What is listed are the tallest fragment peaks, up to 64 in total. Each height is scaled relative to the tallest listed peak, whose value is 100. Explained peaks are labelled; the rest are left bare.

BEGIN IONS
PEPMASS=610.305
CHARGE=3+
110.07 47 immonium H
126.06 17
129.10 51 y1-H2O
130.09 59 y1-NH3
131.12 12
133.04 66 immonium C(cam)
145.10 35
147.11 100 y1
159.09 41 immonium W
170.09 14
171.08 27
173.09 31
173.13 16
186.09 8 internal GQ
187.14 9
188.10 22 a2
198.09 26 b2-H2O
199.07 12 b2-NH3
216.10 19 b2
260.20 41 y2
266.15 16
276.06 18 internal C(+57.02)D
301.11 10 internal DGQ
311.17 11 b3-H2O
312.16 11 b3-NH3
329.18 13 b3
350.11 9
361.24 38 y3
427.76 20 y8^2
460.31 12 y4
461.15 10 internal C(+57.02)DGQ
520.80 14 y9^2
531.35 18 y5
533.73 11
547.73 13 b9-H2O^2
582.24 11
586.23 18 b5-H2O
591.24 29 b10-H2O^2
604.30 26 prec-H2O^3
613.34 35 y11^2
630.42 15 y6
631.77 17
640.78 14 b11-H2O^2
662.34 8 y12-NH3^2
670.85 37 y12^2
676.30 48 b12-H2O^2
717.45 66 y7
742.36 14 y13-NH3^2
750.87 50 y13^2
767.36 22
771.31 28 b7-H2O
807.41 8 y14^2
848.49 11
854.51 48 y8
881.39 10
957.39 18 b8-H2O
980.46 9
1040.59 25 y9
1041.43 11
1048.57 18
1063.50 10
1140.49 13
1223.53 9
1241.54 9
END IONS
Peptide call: QSLC(+57.02)DGQWHSVAVTIK - 99%
Modified residues: carbamidomethylation on C4 | Formula: C79H125N23O25S | Monoisotopic mass: 1827.8938 Da | Share of listed intensity explained: 77% | Taxon: Homo sapiens | Order not fixed by the main ion series: Q1-S2, G6-Q7

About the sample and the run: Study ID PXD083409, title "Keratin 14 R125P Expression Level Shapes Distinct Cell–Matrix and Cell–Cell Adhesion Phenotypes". Source species: Homo sapiens. Conditions of this sample: material: integrin adhesion complexes from keratinocytes; time: 72 h culture; extract: DTBP-crosslinked integrin adhesion complex isolation, in-gel trypsin digestion. Enzyme used for proteolysis: trypsin. For these measurements the instrument was Q Exactive HF.